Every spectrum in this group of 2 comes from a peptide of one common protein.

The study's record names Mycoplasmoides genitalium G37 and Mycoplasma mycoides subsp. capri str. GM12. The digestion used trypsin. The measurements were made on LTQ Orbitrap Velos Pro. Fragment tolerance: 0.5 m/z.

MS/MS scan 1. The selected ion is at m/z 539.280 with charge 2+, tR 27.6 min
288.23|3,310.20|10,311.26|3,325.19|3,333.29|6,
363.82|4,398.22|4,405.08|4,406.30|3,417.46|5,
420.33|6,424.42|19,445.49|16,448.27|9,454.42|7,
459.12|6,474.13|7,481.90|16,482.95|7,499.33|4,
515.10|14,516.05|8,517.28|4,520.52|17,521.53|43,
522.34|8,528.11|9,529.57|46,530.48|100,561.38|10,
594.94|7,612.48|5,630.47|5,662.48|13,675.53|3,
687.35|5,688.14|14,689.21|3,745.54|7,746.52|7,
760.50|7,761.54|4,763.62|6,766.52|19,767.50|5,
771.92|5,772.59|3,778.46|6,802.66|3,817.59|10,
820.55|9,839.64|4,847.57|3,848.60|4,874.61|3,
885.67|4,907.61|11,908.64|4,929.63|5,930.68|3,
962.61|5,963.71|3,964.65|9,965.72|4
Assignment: IGSGTTLDSAR
Confidence in the match: 99%
Peak labels:
- y(3), 333.29
- b(5)-H2O, 398.22
- y(9)-H2O++, 445.49
- y(4), 448.27
- b(6)-H2O, 499.33
- precursor-H2O++, 530.48
- y(5), 561.38
- b(7)-H2O, 612.48
- b(7), 630.47
- y(6), 662.48
- y(8), 820.55
- y(9), 907.61
- y(9) M+1, 908.64
- y(10), 964.65
- y(10) M+1, 965.72

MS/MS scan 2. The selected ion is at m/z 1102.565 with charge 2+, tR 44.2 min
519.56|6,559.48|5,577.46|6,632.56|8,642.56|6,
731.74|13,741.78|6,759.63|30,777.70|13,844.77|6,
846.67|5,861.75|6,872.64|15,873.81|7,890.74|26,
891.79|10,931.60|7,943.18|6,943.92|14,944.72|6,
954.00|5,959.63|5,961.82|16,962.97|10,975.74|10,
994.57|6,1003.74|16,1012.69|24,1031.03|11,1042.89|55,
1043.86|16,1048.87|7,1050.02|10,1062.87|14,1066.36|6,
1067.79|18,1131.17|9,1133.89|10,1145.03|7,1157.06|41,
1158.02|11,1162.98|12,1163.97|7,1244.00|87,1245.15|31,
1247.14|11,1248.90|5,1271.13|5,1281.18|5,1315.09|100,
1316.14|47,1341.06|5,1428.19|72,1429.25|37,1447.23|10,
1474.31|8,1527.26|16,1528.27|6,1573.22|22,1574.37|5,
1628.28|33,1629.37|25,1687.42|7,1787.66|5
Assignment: SGFDGITVIASNPVDVITHVY
Confidence in the match: 99%
Peak labels:
- y(4), 519.56
- b(6)-H2O, 559.48
- b(6), 577.46
- y(5), 632.56
- y(6), 731.74
- b(8)-H2O, 759.63
- b(8), 777.70
- y(7), 846.67
- b(9)-H2O, 872.64
- b(9)-H2O M+1, 873.81
- b(9), 890.74
- b(9) M+1, 891.79
- b(10)-H2O, 943.92
- b(10)-H2O M+1, 944.72
- b(10), 961.82
- b(10) M+1, 962.97
- y(9), 1042.89
- y(9) M+1, 1043.86
- b(11), 1048.87
- b(12)-H2O, 1145.03
- y(10), 1157.06
- y(10) M+1, 1158.02
- b(12), 1162.98
- b(12) M+1, 1163.97
- y(11), 1244.00
- y(11) M+1, 1245.15
- y(12), 1315.09
- y(12) M+1, 1316.14
- b(14)-H2O, 1341.06
- y(13), 1428.19
- y(13) M+1, 1429.25
- y(14), 1527.26
- y(14) M+1, 1528.27
- b(16), 1573.22
- b(16) M+1, 1574.37
- y(15), 1628.28
- y(15) M+1, 1629.37

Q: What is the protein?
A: L-lactate dehydrogenase (ldh, P62054, Mycoplasma mycoides).

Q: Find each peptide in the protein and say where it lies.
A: SGFDGITVIASNPVDVITHVY (113-133), IGSGTTLDSAR (145-155).

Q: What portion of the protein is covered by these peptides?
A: A total of 32 of 318 residues (10%).